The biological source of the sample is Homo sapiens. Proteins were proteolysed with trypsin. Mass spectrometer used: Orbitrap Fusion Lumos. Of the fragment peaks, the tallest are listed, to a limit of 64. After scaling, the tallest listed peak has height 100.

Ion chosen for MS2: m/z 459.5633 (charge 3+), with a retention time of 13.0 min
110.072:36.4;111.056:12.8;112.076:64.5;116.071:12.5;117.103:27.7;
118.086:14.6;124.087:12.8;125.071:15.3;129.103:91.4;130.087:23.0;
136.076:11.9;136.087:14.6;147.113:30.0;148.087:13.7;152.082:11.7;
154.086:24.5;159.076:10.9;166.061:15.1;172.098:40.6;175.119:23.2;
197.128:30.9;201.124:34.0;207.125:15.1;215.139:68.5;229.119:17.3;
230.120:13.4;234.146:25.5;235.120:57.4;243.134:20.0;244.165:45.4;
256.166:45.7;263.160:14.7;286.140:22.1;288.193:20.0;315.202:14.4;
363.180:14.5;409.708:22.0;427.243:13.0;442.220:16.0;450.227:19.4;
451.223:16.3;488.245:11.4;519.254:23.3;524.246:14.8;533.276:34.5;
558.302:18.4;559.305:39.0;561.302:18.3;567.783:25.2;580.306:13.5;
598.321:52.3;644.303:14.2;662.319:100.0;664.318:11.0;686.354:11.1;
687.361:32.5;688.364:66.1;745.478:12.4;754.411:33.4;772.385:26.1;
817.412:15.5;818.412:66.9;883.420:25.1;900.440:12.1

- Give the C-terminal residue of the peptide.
  It is lysine (K).

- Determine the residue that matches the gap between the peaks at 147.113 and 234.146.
  Subtraction gives 87.033, which matches the residue mass of serine (S) (87.032).

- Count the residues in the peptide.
  Residues: 13.

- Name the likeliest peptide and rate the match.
  LEPHQGPGTPESK, probability 0.99

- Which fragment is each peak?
  - 110.072: immonium H
- 129.103: y1-H2O
- 130.087: y1-NH3
- 147.113: y1
- 215.139: a2
- 230.120: b4-H2O^2
- 234.146: y2
- 243.134: b2
- 363.180: y3
- 450.227: b9-H2O^2
- 519.254: y10^2
- 567.783: y11^2
- 662.319: b6
- 772.385: y8
- 883.420: y9-NH3
- 900.440: y9

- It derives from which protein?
  Nuclear mitotic apparatus protein 1 (NUMA1, Q14980), residues 1992 to 2004.

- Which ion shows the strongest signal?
  The signal at m/z 662.319 corresponds to b6, namely the first 6 residues (LEPHQG), charge 1+.

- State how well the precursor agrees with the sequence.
  Error in ppm: -3.7 (calculated m/z 459.5650).

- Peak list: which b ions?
  b2 and b6.